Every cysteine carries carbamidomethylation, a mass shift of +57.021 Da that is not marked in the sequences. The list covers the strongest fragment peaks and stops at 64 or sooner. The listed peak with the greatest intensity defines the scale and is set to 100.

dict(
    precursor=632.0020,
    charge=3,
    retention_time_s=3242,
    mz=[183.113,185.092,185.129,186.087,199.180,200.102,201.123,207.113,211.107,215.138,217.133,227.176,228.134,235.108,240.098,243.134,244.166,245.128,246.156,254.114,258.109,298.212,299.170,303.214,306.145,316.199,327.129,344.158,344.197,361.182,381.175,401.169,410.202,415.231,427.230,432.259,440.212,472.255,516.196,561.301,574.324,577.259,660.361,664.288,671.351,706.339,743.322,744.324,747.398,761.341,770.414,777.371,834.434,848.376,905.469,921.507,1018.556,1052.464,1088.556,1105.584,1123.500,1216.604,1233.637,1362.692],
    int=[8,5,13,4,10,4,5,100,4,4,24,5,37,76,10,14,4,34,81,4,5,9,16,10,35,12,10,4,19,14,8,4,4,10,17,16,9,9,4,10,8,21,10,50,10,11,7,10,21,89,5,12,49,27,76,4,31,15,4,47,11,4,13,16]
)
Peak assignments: 303.21 -> y(2) +RK, 432.26 -> y(3) +E, 561.30 -> y(4) +E, 660.36 -> y(5) +V, 747.40 -> y(6) +S, 834.43 -> y(7) +S, 905.47 -> y(8) +A, 1018.56 -> y(9) +I, 1105.58 -> y(10) +S, 1233.64 -> y(11) +Q, 1362.69 -> y(12) +E, 235.11 -> b(2) +AY, 306.15 -> b(3) +A, 415.23 -> y(3)-17, 1088.56 -> y(10)-17, 1216.60 -> b(12)-18, 207.11 -> a(2), 183.11 -> SI-18 internal, 185.13 -> AL internal, 199.18 -> LL-28 internal, 201.12 -> SI internal, 215.14 -> LE-28 internal, 227.18 -> LL internal, 240.10 -> EQ-18 internal, 243.13 -> LE internal, 258.11 -> EQ internal, 298.21 -> ALL internal
Call: AYALLEQSIASSVEERK [secure, 99%]
Mods: none
Formula: C82H136N22O29
Error: -0.1 ppm
Bond coverage: 13 of 16
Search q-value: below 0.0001
Source protein: BRE1 E3 ubiquitin ligase (LMXM_32_0590, E9B3P0)
Protein's organism: Leishmania mexicana
Likely interfering peptide: LNAQPFVAGFSPSSEDAR, charge 3, m/z 631.64; its peaks: 228.13 -> b(2), 246.16 -> y(2), 299.17 -> b(3), 361.18 -> y(3), 427.23 -> b(4), 577.26 -> y(5), 664.29 -> y(6), 671.35 -> b(6), 761.34 -> y(7), 848.38 -> y(8), 1052.46 -> y(10), 1123.50 -> y(11)

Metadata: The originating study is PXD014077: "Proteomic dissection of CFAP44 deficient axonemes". The sample derives from Leishmania mexicana MHOM/GT/2001/U1103. The sample: strain: MHOM/GT/2001/U1103 Cas9 T7; material: flagellar skeletons (axonemes) of promastigotes; genotype: parental (Cas9 T7); extract: detergent- and salt-insoluble flagellar skeleton fraction. The digestion used trypsin. Setup: Q Exactive, HCD.